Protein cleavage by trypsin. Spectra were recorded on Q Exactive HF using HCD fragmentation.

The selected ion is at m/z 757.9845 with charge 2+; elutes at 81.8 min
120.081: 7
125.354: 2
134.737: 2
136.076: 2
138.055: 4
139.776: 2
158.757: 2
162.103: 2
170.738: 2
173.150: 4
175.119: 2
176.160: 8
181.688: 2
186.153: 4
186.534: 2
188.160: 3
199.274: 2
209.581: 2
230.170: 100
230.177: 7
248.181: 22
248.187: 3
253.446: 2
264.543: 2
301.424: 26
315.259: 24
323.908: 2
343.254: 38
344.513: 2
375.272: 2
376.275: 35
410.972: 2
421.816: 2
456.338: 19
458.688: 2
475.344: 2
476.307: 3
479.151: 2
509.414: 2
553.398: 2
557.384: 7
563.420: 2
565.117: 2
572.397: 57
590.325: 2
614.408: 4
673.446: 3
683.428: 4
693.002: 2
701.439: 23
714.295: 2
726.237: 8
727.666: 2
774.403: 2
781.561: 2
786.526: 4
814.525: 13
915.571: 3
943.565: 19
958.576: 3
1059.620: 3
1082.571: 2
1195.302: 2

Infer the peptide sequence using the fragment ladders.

In neutral form, the 2+ precursor at m/z 757.9845 has a mass of 1513.954 Da.

Beginning at water plus a proton (19.018), read the y ions from the C-terminus:
y1 376.275: +357.257 = K(+229.16)
y2 475.344: +99.069 = V
y3 572.397: +97.053 = P
y(n) 958.576: +386.179 = a gap of unknown composition
y(n) 1059.620: +101.044 = T
Step from the final y ion to the whole peptide (MH+): 455.34 = a mass that would fit L/I + L/I, after taking off the terminal +229.16

We read the b series from the N-terminus, starting from a proton (1.007):
b1 343.254: +342.247 = L/I with the terminal +229.16
b2 456.338: +113.084 = L/I
b3 557.384: +101.046 = T
b4 614.408: +57.024 = G
b5 701.439: +87.031 = S
b6 814.525: +113.086 = L/I
b7 943.565: +129.040 = E
End of the b ladder to MH+ - H2O: 553.39 = a gap of unknown composition

The peptide comes out as (tmt)-LLTGSLEPVK(tmt), calculated mass 1513.949 Da. Caveat: nothing in these steps tells L from I.

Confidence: confident, 99%
Peak assignments: {"230.170": "intact tag", "315.259": "a1", "343.254": "b1", "376.275": "y1", "456.338": "b2", "475.344": "y2", "557.384": "b3", "572.397": "y3", "614.408": "b4", "673.446": "a5", "683.428": "b5-H2O", "701.439": "b5", "786.526": "a6", "814.525": "b6", "915.571": "a7", "943.565": "b7", "958.576": "y7", "1059.620": "y8"}